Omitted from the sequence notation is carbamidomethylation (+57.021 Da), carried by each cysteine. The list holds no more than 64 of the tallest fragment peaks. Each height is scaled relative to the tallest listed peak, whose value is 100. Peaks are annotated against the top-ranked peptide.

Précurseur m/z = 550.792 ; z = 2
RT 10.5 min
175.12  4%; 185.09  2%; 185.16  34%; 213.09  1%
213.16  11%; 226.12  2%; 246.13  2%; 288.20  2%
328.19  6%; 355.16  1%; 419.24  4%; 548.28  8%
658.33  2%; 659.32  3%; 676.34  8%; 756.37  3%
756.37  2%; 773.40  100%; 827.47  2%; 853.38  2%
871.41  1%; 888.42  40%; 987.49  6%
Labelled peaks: 175.12 y1+, 185.09 int DP-CO, 185.16 a2+, 213.09 int DP, 213.16 b2+, 226.12 int PQ, 288.20 y2+, 328.19 b3+, 355.16 int PQE, 419.24 y3+, 548.28 y4+, 658.33 y5-H2O+, 659.32 y5-NH3+, 676.34 y5+, 756.37 y6-NH3+, 773.40 y6+, 888.42 y7+, 987.49 y8+
Proposed peptides: {"LVDPQEMLR": "99%"}
Mods: none | Molecular formula: C47H81N13O15S | Calculated mass: 1099.5696 Da

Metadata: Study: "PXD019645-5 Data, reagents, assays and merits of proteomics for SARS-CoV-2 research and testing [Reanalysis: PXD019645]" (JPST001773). The proteins underwent trypsin digestion. The experiment used Orbitrap Fusion Lumos as its mass spectrometer.